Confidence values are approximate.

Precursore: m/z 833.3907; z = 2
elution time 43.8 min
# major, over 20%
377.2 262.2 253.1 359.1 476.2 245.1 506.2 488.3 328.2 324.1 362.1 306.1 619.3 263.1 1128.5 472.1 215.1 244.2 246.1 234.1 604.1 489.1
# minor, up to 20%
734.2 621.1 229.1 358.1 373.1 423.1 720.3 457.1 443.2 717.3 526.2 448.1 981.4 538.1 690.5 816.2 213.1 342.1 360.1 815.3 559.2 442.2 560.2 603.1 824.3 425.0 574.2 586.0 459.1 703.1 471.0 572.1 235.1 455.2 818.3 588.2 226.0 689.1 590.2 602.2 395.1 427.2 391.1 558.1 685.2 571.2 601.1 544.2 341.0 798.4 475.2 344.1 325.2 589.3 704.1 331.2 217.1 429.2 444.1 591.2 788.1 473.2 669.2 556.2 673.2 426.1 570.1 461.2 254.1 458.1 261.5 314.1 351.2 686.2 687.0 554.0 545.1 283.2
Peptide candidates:
#1 HDAVDFYQMAIEAR	99%
Monoisotopic mass: 1664.7617 Da | Share of listed intensity explained: 20% | Precursor neutral mass: 1664.767 Da | Residues the ladder does not order: H1-D2, Q8-M9, I11-E12, A13-R14
Labelled peaks:
| m/z | ion |
|---|---|
| 246.1 | y2 |
| 488.3 | y4 |
| 559.2 | y5 |
| 818.3 | y7 |
| 981.4 | y8 |
| 1128.5 | y9 |
| 253.1 | b2 |
| 324.1 | b3 |
| 423.1 | b4 |
| 538.1 | b5 |
| 685.2 | b6 |
| 229.1 | y2-NH3 |
| 358.1 | y3-NH3 |
| 673.2 | y6-NH3 |
| 306.1 | b3-H2O |
| 824.3 | precursor-H2O++ |

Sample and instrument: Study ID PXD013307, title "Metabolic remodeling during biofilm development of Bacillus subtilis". The specimen is from Bacillus subtilis subsp. subtilis NCIB 3610 = ATCC 6051 = DSM 10. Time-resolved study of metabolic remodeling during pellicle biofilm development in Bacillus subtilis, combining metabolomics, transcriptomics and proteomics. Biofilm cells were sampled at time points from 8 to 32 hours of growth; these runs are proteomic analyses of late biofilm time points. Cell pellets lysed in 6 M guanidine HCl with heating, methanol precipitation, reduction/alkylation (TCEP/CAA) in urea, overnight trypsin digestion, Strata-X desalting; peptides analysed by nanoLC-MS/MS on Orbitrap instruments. Recorded for this sample: strain: NCIB 3610; material: pellicle biofilm cells; time: 32 h. Enzyme: trypsin. The experiment used HCD for fragmentation. Fragment m/z values are accurate only to about 0.5.